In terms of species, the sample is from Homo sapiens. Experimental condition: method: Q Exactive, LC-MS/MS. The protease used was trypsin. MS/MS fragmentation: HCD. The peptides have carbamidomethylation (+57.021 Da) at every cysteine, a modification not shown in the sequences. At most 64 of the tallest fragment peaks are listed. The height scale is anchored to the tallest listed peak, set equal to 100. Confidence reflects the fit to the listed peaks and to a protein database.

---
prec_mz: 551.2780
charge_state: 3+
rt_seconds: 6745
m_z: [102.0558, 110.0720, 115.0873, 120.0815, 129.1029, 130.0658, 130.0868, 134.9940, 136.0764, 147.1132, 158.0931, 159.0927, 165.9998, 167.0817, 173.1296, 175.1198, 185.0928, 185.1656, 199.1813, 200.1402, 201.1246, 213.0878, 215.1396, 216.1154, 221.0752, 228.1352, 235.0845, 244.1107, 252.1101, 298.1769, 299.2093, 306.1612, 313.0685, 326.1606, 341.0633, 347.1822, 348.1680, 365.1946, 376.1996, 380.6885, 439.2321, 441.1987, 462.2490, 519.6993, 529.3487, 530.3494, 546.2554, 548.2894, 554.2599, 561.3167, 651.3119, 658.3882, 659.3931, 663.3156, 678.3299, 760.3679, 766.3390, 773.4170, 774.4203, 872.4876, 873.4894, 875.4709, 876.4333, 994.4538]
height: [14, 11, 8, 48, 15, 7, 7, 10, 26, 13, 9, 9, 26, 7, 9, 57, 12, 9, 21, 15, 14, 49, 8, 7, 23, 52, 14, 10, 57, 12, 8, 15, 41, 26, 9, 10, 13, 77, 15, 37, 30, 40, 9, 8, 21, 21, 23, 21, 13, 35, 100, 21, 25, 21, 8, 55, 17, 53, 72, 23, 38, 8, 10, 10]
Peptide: NHLPVPN[Deamidated]LDPDTYR
Match confidence: 99%
Next best: none in contention
Precursor error: +7.2 ppm | Explained intensity: 38% | Backbone bonds with an ion: 10 of 13 | Source protein: Sulfite oxidase, mitochondrial (SUOX, P51687) | Residues: 218-231 | Organism: Homo sapiens | Residues the ladder does not order: N1-H2, N7-L8, T12-Y13
Peak identities:
- 110.07: imm(H)
- 136.08: imm(Y)
- 158.09: y1-NH3
- 175.12: y1
- 235.08: b2-NH3
- 252.11: b2
- 326.16: y5 2+
- 347.18: b3-H2O
- 348.17: b3-NH3
- 365.19: b3
- 439.23: y3
- 441.20: internal-PN[Deamidated]LD
- 462.25: b4
- 546.26: y9 2+
- 554.26: y4
- 561.32: b5
- 651.31: y5
- 766.34: y6
- 994.45: y8